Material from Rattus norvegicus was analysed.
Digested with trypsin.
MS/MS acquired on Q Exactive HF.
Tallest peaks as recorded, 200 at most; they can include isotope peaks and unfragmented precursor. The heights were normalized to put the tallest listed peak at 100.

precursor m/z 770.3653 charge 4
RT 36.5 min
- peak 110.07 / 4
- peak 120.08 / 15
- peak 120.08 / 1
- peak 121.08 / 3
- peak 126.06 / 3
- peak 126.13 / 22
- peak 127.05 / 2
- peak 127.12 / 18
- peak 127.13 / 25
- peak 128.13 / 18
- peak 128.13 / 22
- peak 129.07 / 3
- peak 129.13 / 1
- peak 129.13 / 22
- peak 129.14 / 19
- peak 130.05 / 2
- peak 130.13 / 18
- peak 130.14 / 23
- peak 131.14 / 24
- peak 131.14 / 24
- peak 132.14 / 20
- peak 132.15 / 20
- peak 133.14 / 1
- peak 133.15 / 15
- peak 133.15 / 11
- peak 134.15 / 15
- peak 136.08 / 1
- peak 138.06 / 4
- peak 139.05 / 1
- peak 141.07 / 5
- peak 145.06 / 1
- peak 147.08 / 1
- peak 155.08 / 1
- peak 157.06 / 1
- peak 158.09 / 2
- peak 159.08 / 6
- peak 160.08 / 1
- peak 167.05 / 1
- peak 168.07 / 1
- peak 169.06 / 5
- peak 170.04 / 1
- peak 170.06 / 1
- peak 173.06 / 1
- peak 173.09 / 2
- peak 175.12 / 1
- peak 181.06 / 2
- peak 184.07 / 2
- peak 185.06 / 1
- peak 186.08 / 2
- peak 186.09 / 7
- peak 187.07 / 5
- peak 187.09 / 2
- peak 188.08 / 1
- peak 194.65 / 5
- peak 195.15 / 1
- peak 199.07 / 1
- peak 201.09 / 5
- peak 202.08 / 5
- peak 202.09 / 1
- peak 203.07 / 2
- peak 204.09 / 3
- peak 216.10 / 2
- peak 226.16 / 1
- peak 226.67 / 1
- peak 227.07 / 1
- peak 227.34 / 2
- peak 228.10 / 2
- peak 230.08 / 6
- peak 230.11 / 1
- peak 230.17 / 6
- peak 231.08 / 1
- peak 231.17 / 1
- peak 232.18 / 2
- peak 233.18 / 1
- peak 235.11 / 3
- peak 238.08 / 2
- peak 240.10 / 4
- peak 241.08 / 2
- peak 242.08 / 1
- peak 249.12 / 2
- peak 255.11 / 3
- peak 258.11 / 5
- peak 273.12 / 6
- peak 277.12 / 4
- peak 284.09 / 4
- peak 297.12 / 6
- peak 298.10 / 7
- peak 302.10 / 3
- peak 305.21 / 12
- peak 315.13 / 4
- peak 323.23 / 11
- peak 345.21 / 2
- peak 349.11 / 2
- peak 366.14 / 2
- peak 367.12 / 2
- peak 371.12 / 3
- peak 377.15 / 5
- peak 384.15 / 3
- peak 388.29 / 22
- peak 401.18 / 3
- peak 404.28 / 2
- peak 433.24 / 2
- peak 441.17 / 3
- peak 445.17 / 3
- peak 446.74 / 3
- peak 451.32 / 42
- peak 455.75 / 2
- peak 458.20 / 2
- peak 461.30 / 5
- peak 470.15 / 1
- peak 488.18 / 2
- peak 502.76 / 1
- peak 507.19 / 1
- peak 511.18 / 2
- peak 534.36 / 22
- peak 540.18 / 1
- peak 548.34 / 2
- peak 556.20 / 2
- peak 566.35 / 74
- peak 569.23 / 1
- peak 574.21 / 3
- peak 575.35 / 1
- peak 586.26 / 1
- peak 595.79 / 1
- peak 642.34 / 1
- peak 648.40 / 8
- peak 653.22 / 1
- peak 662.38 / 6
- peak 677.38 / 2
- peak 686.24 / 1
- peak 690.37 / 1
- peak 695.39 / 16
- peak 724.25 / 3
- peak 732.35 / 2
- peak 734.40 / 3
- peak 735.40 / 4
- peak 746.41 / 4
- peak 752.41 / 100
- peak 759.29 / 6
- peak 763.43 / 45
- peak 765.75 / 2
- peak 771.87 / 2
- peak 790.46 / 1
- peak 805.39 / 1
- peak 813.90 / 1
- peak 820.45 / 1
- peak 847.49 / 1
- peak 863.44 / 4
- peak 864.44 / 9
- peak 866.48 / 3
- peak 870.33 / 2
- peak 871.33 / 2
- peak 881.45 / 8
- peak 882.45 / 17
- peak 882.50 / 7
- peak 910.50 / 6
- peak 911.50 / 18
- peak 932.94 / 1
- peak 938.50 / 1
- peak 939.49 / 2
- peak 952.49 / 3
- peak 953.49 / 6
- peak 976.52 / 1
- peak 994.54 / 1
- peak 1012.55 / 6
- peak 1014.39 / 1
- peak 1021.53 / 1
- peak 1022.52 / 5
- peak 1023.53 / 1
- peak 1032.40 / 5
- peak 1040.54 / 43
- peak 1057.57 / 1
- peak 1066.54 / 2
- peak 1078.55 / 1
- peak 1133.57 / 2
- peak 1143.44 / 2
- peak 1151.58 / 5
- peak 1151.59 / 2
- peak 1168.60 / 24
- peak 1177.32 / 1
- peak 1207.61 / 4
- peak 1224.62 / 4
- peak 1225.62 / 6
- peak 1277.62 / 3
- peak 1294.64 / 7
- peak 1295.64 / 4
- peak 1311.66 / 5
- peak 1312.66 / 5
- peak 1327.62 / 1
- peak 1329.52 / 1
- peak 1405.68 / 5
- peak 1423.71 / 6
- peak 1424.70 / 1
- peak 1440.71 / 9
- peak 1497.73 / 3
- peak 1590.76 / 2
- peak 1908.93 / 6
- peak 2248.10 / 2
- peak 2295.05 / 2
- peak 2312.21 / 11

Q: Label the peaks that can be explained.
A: 120.08 is Imm-F | 121.08 is Imm-F 13C | 126.13 is reporter ion | 127.05 is internal-GS-H2O | 127.12 is reporter ion | 127.13 is reporter ion | 128.13 is reporter ion | 128.13 is reporter ion | 129.13 is reporter ion | 129.13 is reporter ion | 129.14 is reporter ion | 130.13 is reporter ion | 130.14 is reporter ion | 131.14 is reporter ion | 131.14 is reporter ion | 132.14 is reporter ion | 132.15 is reporter ion | 133.14 is reporter ion | 133.15 is reporter ion | 133.15 is reporter ion | 134.15 is reporter ion | 145.06 is internal-GS | 158.09 is internal-QG-CO | 159.08 is internal-EG-CO | 160.08 is internal-EG-CO 13C | 169.06 is internal-EG-H2O | 170.06 is internal-EG-H2O 13C | 173.06 is internal-GD | 173.09 is internal-AE-CO | 184.07 is internal-SN-H2O | 185.06 is internal-DS-H2O | 186.09 is internal-QG | 187.07 is internal-EG | 187.09 is internal-QG 13C | 188.08 is internal-EG 13C | 201.09 is internal-AE | 202.08 is internal-SN | 202.09 is internal-AE 13C | 203.07 is internal-DS | 216.10 is internal-SQ | 226.16 is y1 2+ | 230.08 is internal-ND | 230.11 is internal-EQ-CO | 231.08 is internal-ND 13C | 240.10 is internal-EQ-H2O | 249.12 is internal-FE-CO | 255.11 is internal-QGS-H2O | 258.11 is internal-EQ | 273.12 is internal-QGS | 277.12 is internal-FE | 284.09 is internal-EGD-H2O | 297.12 is internal-EQG-H2O | 302.10 is internal-EGD | 305.21 is whole tag | 315.13 is internal-EQG | 377.15 is internal-NDF | 401.18 is internal-QGSQ | 446.74 is b5-H2O 2+ | 451.32 is y1 | 455.75 is b5 2+ | 534.36 is b2 | 548.34 is y2-H2O | 566.35 is y2 | 648.40 is b3 | 662.38 is internal-K[+304.2071]ND | 677.38 is y3-H2O | 695.39 is y3 | 734.40 is y4-H2O | 752.41 is y4 | 763.43 is b4 | 863.44 is y5-H2O | 881.45 is y5 | 882.50 is a5 | 910.50 is b5 | 952.49 is y6 | 1021.53 is b6-H2O | 1066.54 is y7 | 1224.62 is b8 | 1225.62 is b8 13C | 1311.66 is b9 | 1312.66 is b9 13C

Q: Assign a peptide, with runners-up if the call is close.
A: TK[+304.2071]NDFEQGSQGQEGDSNAEGEDK[+304.2071] 0.99

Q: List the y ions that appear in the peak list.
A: y1, y2, y3, y4, y5, y6 and y7.

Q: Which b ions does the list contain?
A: b2, b3, b4, b5, b8 and b9.

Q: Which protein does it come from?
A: SPARC-like protein 1 (Sparcl1, P24054), residues 244 to 266.